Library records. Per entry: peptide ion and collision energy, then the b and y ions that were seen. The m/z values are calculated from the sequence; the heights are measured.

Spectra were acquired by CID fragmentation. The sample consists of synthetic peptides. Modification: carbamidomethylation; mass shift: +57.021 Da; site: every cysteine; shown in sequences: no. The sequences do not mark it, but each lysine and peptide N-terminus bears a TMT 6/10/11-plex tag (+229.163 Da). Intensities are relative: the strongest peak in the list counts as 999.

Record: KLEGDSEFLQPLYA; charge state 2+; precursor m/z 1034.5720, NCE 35
> 463.26 -- 90 = y(4)+
> 587.43 -- 10 = b(1)+
> 591.31 -- 10 = y(5)+
> 609.34 -- 60 = b(7)++
> 682.88 -- 120 = b(8)++
> 739.42 -- 180 = b(9)++
> 803.45 -- 999 = b(10)++
> 829.55 -- 40 = b(3)+
> 851.97 -- 70 = b(11)++
> 908.52 -- 450 = b(12)++
> 990.05 -- 270 = b(13)++
> 1001.60 -- 110 = b(5)+
> 1217.68 -- 40 = b(7)+
> 1364.75 -- 50 = b(8)+
> 1477.83 -- 120 = b(9)+
> 1605.89 -- 340 = b(10)+

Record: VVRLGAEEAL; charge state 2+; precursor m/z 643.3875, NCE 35
> 203.14 -- 10 = y(2)+
> 329.24 -- 60 = b(1)+
> 377.76 -- 20 = b(5)++
> 413.28 -- 50 = b(6)++
> 428.31 -- 40 = b(2)+
> 477.80 -- 250 = b(7)++
> 542.32 -- 999 = b(8)++
> 577.84 -- 639 = b(9)++
> 584.41 -- 40 = b(3)+
> 589.28 -- 10 = y(6)+
> 697.49 -- 10 = b(4)+
> 702.37 -- 10 = y(7)+
> 754.51 -- 10 = b(5)+
> 825.55 -- 20 = b(6)+
> 858.47 -- 40 = y(8)+
> 954.59 -- 40 = b(7)+
> 957.54 -- 130 = y(9)+
> 1083.64 -- 50 = b(8)+
> 1154.67 -- 20 = b(9)+

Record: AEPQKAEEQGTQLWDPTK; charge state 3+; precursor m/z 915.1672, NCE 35
> 376.28 -- 50 = y(1)+
> 430.25 -- 40 = b(2)+
> 477.32 -- 20 = y(2)+
> 542.33 -- 20 = b(6)++
> 574.38 -- 579 = y(3)+
> 606.85 -- 40 = b(7)++
> 671.37 -- 70 = b(8)++
> 689.40 -- 70 = y(4)+
> 735.40 -- 80 = b(9)++
> 763.91 -- 30 = b(10)++
> 814.44 -- 60 = b(11)++
> 875.48 -- 100 = y(5)+
> 878.47 -- 210 = b(12)++
> 935.01 -- 130 = b(13)++
> 988.57 -- 40 = y(6)+
> 1028.05 -- 70 = b(14)++
> 1045.07 -- 20 = y(14)++
> 1085.56 -- 999 = b(15)++
> 1116.63 -- 10 = y(7)+
> 1157.63 -- 110 = y(16)++
> 1184.61 -- 30 = b(17)++
> 1212.70 -- 10 = b(7)+
> 1217.67 -- 10 = y(8)+
> 1222.15 -- 30 = y(17)++
> 1274.69 -- 20 = y(9)+
> 1341.74 -- 20 = b(8)+
> 1469.80 -- 10 = b(9)+

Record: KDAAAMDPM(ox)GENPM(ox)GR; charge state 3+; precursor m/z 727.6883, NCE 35
> 351.73 -- 242 = b(2)++
> 387.25 -- 61 = b(3)++
> 422.77 -- 91 = b(4)++
> 458.29 -- 151 = b(5)++
> 510.72 -- 91 = y(9)++
> 523.81 -- 91 = b(6)++
> 581.32 -- 999 = b(7)++
> 590.27 -- 212 = y(5)+
> 702.46 -- 30 = b(2)+
> 776.34 -- 30 = y(7)+
> 796.40 -- 61 = b(11)++
> 844.53 -- 30 = b(4)+
> 853.42 -- 61 = b(12)++
> 915.57 -- 30 = b(5)+
> 1003.97 -- 242 = b(15)++
> 1020.42 -- 272 = y(9)+
> 1161.63 -- 91 = b(7)+

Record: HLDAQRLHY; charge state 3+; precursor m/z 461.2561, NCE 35
> 182.08 -- 255 = y(1)+
> 240.66 -- 10 = b(2)++
> 298.17 -- 296 = b(3)++
> 319.14 -- 102 = y(2)+
> 333.69 -- 92 = b(4)++
> 358.70 -- 31 = y(5)++
> 367.23 -- 173 = b(1)+
> 394.21 -- 816 = y(6)++
> 397.72 -- 41 = b(5)++
> 432.22 -- 92 = y(3)+
> 451.73 -- 173 = y(7)++
> 475.77 -- 245 = b(6)++
> 480.31 -- 51 = b(2)+
> 508.27 -- 51 = y(8)++
> 532.31 -- 285 = b(7)++
> 588.33 -- 71 = y(4)+
> 595.34 -- 601 = b(3)+
> 600.84 -- 999 = b(8)++
> 666.38 -- 31 = b(4)+
> 716.38 -- 41 = y(5)+
> 787.42 -- 51 = y(6)+
> 902.45 -- 20 = y(7)+

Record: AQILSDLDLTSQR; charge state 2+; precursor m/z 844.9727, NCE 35
> 301.21 -- 110 = b(1)+
> 390.21 -- 20 = y(3)+
> 429.27 -- 310 = b(2)+
> 474.24 -- 20 = y(8)++
> 491.26 -- 40 = y(4)+
> 542.35 -- 270 = b(3)+
> 604.34 -- 999 = y(5)+
> 655.43 -- 250 = b(4)+
> 719.37 -- 60 = y(6)+
> 742.47 -- 90 = b(5)+
> 832.45 -- 280 = y(7)+
> 857.49 -- 559 = b(6)+
> 947.48 -- 80 = y(8)+
> 970.58 -- 90 = b(7)+
> 1034.51 -- 230 = y(9)+
> 1085.60 -- 909 = b(8)+
> 1147.60 -- 290 = y(10)+
> 1198.69 -- 100 = b(9)+
> 1260.68 -- 150 = y(11)+
> 1299.74 -- 60 = b(10)+
> 1386.77 -- 10 = b(11)+
> 1388.74 -- 90 = y(12)+
> 1514.83 -- 40 = b(12)+

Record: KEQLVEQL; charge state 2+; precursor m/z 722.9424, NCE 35
> 479.31 -- 170 = b(4)++
> 528.84 -- 170 = b(5)++
> 587.43 -- 50 = b(1)+
> 593.37 -- 519 = b(6)++
> 601.36 -- 70 = y(5)+
> 657.40 -- 999 = b(7)++
> 716.47 -- 10 = b(2)+
> 844.53 -- 40 = b(3)+
> 957.61 -- 60 = b(4)+
> 1056.68 -- 100 = b(5)+
> 1185.72 -- 70 = b(6)+

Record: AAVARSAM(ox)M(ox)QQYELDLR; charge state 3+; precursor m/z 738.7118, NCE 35
> 288.20 -- 714 = y(2)+
> 703.86 -- 95 = b(11)++
> 785.48 -- 95 = b(6)+
> 849.91 -- 95 = b(13)++
> 963.97 -- 999 = b(15)++

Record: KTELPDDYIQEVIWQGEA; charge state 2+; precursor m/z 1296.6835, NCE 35
> 587.43 -- 40 = b(1)+
> 590.26 -- 40 = y(5)+
> 688.48 -- 20 = b(2)+
> 703.34 -- 20 = y(6)+
> 767.43 -- 120 = b(9)++
> 817.52 -- 150 = b(3)+
> 895.98 -- 879 = b(11)++
> 930.60 -- 230 = b(4)+
> 931.45 -- 140 = y(8)+
> 945.52 -- 999 = b(12)++
> 1002.06 -- 839 = b(13)++
> 1027.66 -- 10 = b(5)+
> 1059.51 -- 20 = y(9)+
> 1095.10 -- 490 = b(14)++
> 1142.68 -- 190 = b(6)+
> 1159.13 -- 390 = b(15)++
> 1172.59 -- 10 = y(10)+
> 1187.64 -- 120 = b(16)++
> 1252.16 -- 160 = b(17)++
> 1257.71 -- 320 = b(7)+
> 1420.77 -- 70 = b(8)+
> 1533.86 -- 170 = b(9)+
> 1661.92 -- 70 = b(10)+
> 1662.76 -- 70 = y(14)+
> 1790.96 -- 80 = b(11)+
> 1890.03 -- 130 = b(12)+

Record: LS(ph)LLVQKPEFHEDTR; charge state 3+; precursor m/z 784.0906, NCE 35
> 276.17 -- 410 = y(2)+
> 343.25 -- 60 = b(1)+
> 391.19 -- 20 = y(3)+
> 510.25 -- 20 = b(2)+
> 520.24 -- 10 = y(4)+
> 623.34 -- 20 = b(3)+
> 657.30 -- 50 = y(5)+
> 660.91 -- 200 = b(7)++
> 694.36 -- 110 = y(9)++
> 709.43 -- 30 = b(8)++
> 736.42 -- 210 = b(4)+
> 758.39 -- 470 = y(10)++
> 773.95 -- 40 = b(9)++
> 804.36 -- 70 = y(6)+
> 807.93 -- 180 = y(11)++
> 835.49 -- 60 = b(5)+
> 847.49 -- 30 = b(10)++
> 864.47 -- 140 = y(12)++
> 916.02 -- 20 = b(11)++
> 921.01 -- 190 = y(13)++
> 933.41 -- 10 = y(7)+
> 963.55 -- 30 = b(6)+
> 980.54 -- 110 = b(12)++
> 1004.51 -- 30 = y(14)++
> 1030.46 -- 220 = y(8)+
> 1038.05 -- 999 = b(13)++
> 1088.58 -- 20 = b(14)++
> 1320.81 -- 20 = b(7)+